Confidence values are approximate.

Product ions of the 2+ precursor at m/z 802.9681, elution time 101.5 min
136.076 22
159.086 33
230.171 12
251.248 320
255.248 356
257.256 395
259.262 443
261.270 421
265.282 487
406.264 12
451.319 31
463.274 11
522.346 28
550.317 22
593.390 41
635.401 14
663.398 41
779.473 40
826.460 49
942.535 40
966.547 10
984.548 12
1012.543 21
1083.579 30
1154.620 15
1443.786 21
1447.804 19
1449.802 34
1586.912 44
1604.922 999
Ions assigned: 451.319 [y(1)+ +K(tmtpro)] | 593.390 [y(3)+ +AA] | 779.473 [y(4)+ +W] | 942.535 [y(5)+ +Y] | 406.264 [b(1)+ +(tmtpro)-T] | 550.317 [b(3)+ +GS] | 663.398 [b(4)+ +I] | 826.460 [b(5)+ +Y] | 1012.543 [b(6)+ +W] | 1083.579 [b(7)+ +A] | 1154.620 [b(8)+ +A] | 635.401 [a(4)+] | 984.548 [a(6)+] | 1604.922 [precursor+] | 136.076 [imm Y]
First choice: (tmtpro)-TGSIYWAAK(tmtpro) (confidence 90%)
PTMs: a TMTpro tag on the N-terminus and a TMTpro tag on K9
Elemental formula: C63[13C]14H119N13[15N]4O19
Theoretical neutral mass: 1603.9219 Da
Share of listed intensity explained: 34%
Backbone bonds with an ion: 7 of 8
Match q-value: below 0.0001
Precursor neutral mass: 1603.922 Da
Order not shown by the fragments: G2-S3

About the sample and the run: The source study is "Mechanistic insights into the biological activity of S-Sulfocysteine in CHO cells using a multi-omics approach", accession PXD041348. The sample derives from Cricetulus griseus. The sample: run type: fraction series; strain: CHO-K1 GS; material: cells; extract: tryptic peptides, high pH reversed-phase fraction; fraction: fraction 4. Proteolysis: trypsin. Tandem mass spectra were obtained on timsTOF Pro.